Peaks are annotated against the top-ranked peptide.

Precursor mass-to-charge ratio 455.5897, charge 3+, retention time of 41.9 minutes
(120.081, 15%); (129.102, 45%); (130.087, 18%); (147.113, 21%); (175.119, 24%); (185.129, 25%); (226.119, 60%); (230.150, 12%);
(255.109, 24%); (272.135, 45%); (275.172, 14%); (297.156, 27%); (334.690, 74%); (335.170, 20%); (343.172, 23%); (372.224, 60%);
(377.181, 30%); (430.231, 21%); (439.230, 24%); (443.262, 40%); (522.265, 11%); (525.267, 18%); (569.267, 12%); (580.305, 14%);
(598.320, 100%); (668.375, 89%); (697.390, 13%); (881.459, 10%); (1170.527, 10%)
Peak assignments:
y1-H2O: 129.102
y1-NH3: 130.087
y1: 147.113
int. PQ: 226.119
b2: 230.150
y2: 275.172
int. PQA: 297.156
y6++: 334.690
y3: 372.224
b4: 430.231
y4: 443.262
int. PQAPQ: 522.265
b6-H2O: 580.305
b6: 598.320
y6: 668.375
b7: 697.390
Putative peptide: TKAEPAVPQAPQK
Estimated confidence: 0.99
Molecular formula: C60H101N17O19; Theoretical neutral mass: 1363.7460 Da; Share of listed intensity explained: 69%; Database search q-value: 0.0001; From protein: Myosin light chain 6B (MYL6B, P14649); Measured neutral mass: 1363.747 Da

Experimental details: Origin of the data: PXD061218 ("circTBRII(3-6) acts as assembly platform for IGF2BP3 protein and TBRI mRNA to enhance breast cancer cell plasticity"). The sample analysed here came from Homo sapiens. Proteolysis: trypsin. Setup: Orbitrap Exploris 480, HCD.